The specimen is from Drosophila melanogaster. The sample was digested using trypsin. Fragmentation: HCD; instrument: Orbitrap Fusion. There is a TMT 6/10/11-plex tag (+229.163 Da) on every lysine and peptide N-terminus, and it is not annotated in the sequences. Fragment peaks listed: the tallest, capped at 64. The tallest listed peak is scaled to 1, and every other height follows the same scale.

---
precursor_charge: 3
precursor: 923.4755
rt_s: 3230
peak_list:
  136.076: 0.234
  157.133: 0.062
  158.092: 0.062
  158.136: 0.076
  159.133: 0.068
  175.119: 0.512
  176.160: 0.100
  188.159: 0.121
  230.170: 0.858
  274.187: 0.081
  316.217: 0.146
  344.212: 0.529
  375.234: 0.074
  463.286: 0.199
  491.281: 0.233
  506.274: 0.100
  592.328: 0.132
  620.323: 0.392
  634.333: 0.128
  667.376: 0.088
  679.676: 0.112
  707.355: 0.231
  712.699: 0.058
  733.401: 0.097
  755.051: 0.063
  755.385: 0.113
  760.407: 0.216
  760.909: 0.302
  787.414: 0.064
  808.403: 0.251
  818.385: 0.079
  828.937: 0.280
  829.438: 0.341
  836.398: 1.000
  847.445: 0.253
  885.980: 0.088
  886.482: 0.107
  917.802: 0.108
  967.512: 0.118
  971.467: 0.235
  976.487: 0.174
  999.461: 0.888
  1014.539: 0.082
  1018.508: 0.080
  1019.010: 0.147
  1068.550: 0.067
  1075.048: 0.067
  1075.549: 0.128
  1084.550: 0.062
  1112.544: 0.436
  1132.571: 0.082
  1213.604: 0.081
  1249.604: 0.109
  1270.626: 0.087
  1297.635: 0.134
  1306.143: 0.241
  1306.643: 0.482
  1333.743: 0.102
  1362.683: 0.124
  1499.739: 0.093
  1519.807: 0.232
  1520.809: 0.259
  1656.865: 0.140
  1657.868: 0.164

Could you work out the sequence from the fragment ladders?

Precursor m/z 923.4755 at 3+ works out to 2767.405 Da neutral mass.

y series, read from the C-terminus, beginning at water plus a proton (19.018):
y1 175.119: +156.101 = R
y2 274.187: +99.068 = V
y3 375.234: +101.047 = T
y4 506.274: +131.040 = M
y5 634.333: +128.059 = Q
y6 733.401: +99.068 = V
y7 847.445: +114.044 = N
y8 976.487: +129.042 = E
y9 1333.743: +357.256 = K(+229.16)
y 1519.807: +186.064 = a gap that could be W, or A + D, or E + G
y 1656.865: +137.058 = H
From the last y ion to the intact peptide (MH+): 1111.55 = unidentified residues

b fragments, read from the N-terminus, starting with one proton (1.007):
b1 344.212: +343.205 = N with the terminal +229.16
b2 491.281: +147.069 = F
b3 620.323: +129.042 = E
b4 707.355: +87.032 = S
b5 836.398: +129.043 = E
b6 999.461: +163.063 = Y
b7 1112.544: +113.083 = L/I
b8 1249.604: +137.060 = H

That gives NFESEYLH<gap 186.064>KENVQMTVR; these steps do not settle the rest. L is written for L/I.

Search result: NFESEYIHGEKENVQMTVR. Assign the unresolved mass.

The gap of 186.064 is GE, calculated 186.064.
Calculated mass 2767.401 Da; observed 2767.405 Da.

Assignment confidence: 0.99
Assignments: 136.076 immonium Y | 158.092 y_1-NH3 | 175.119 y_1 | 230.170 tag ion | 274.187 y_2 | 316.217 a_1 | 344.212 b_1 | 375.234 y_3 | 463.286 a_2 | 491.281 b_2 | 506.274 y_4 | 592.328 a_3 | 620.323 b_3 | 634.333 y_5 | 667.376 y_9 2+ | 707.355 b_4 | 733.401 y_6 | 760.407 y_11 2+ | 760.909 y_11 2+ isotope | 808.403 a_5 | 818.385 b_5-H2O | 828.937 y_12 2+ | 829.438 y_7-H2O | 836.398 b_5 | 847.445 y_7 | 917.802 parent-NH3 3+ | 971.467 a_6 | 976.487 y_8 | 999.461 b_6 | 1018.508 b_13 2+ | 1019.010 b_13 2+ isotope | 1075.048 y_16 2+ | 1075.549 y_16 2+ isotope | 1084.550 a_7 | 1112.544 b_7 | 1249.604 b_8 | 1333.743 y_9 | 1519.807 y_11 | 1520.809 y_11 isotope | 1656.865 y_12 | 1657.868 y_12 isotope